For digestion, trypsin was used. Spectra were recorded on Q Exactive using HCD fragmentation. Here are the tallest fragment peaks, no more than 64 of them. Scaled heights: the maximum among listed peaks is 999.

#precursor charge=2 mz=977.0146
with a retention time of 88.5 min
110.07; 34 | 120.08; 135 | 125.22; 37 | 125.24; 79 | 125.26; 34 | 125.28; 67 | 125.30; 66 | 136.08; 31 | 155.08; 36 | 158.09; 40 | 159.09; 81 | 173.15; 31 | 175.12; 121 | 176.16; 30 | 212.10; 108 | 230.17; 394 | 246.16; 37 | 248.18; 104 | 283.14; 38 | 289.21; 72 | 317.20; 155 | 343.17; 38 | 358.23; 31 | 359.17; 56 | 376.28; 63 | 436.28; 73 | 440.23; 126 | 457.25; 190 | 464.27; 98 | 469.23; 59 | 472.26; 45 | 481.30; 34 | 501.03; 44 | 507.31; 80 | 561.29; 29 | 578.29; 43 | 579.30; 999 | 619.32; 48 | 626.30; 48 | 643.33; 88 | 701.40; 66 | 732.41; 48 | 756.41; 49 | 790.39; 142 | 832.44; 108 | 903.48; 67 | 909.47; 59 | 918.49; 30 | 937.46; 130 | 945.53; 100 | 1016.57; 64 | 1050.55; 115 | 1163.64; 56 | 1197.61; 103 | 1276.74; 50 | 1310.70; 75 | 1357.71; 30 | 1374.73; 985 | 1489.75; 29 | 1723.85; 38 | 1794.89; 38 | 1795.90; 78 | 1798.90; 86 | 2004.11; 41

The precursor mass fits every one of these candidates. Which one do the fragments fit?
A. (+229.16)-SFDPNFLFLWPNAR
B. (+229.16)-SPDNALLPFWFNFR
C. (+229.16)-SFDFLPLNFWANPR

A, which is (+229.16)-SFDPNFLFLWPNAR. How many b and y ions does each candidate match? 18 for A, 4 for B and 11 for C.

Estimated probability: 0.99
Fragment annotation: 175.12 -> y1; 246.16 -> y2; 457.25 -> y4; 643.33 -> y5; 756.41 -> y6; 903.48 -> y7; 1016.57 -> y8; 1163.64 -> y9; 1374.73 -> y11; 1489.75 -> y12; 317.20 -> b1; 464.27 -> b2; 579.30 -> b3; 790.39 -> b5; 937.46 -> b6; 1050.55 -> b7; 1197.61 -> b8; 1310.70 -> b9; 158.09 -> y1-NH3; 343.17 -> y3-NH3; 440.23 -> y4-NH3; 626.30 -> y5-NH3; 1357.71 -> y11-NH3; 561.29 -> b3-H2O; 289.21 -> a1; 436.28 -> a2; 909.47 -> a6; 212.10 -> PN internal; 283.14 -> PNA internal; 359.17 -> PNF internal; 472.26 -> PNFL internal; 619.32 -> PNFLF internal; 732.41 -> PNFLFL internal; 120.08 -> Imm-F; 159.09 -> Imm-W; 230.17 -> intact tag
Likely co-fragmented peptide: (+229.16)-QLTEMLPGILSQLGADSLTSLRK(+229.16) (3+), giving 376.28 -> y1; 701.40 -> b4; 832.44 -> b5; 945.53 -> b6; 1276.74 -> y10